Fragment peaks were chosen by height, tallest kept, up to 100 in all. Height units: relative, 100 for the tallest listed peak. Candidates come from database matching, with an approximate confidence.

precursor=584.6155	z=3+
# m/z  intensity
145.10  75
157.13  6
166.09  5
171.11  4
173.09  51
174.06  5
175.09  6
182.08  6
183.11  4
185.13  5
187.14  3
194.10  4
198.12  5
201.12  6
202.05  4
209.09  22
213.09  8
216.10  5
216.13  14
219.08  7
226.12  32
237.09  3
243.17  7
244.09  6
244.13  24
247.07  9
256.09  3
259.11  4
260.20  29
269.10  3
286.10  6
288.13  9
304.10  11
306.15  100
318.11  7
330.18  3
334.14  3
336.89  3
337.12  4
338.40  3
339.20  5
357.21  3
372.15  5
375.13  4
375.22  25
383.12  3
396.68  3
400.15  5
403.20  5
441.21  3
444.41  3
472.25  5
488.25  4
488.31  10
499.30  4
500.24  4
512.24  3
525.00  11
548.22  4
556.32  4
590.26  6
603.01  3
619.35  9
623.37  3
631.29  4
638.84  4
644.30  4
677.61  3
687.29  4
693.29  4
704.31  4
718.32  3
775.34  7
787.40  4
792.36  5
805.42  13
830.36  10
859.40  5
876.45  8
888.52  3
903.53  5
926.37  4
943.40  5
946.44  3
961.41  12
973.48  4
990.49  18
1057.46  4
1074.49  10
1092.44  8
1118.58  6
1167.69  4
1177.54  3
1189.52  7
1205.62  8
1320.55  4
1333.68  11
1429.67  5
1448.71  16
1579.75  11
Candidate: TAMDGASKNAGEMIDKL (0.99)
Formula: C71H122N20O27S2 | Theoretical neutral mass: 1750.8230 Da | Protein match: F-ATPase gamma subunit (CELE_Y69A2AR.18, Q95XJ0) | Position in protein: 257-273 | Protein's organism: Caenorhabditis elegans | Observed mass: 1750.825 Da | Residues the ladder does not order: T1-A2, G11-E12, K16-L17
Interpreted peaks:
  145.10 a2
  173.09 b2
  260.20 y2
  375.22 y3
  990.49 y9
  1448.71 y14
  805.42 y7
  304.10 internal MDG
  1333.68 y13
  1579.75 y15
  488.31 y4
  619.35 y5
  876.45 y8
  1205.62 y11
  318.11 internal AMD
  243.17 y2-NH3
  244.09 internal DGA
  1118.58 y10
  372.15 internal NAGE
  216.10 internal GAS
  375.13 internal AMDG
  787.40 y7-H2O
  638.84 y12 2+
  488.25 internal MIDK
  357.21 y3-H2O
  330.18 internal SKN

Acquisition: The sample comes from Caenorhabditis elegans. Sample conditions: strain: syp-4::ha(ie29); gfp::cosa-1(meIs8); genotype: HA-tagged SYP-4, GFP-tagged COSA-1; material: meiotic nuclei from germline; time: young adult (48 hours after L1); medium: peptone-enriched nematode growth medium with E. coli OP50; treatment: bait: anti-HA antibody (SYP-4::HA); extract: anti-HA immunoprecipitation, in-gel digestion. Proteolytic enzyme: chymotrypsin.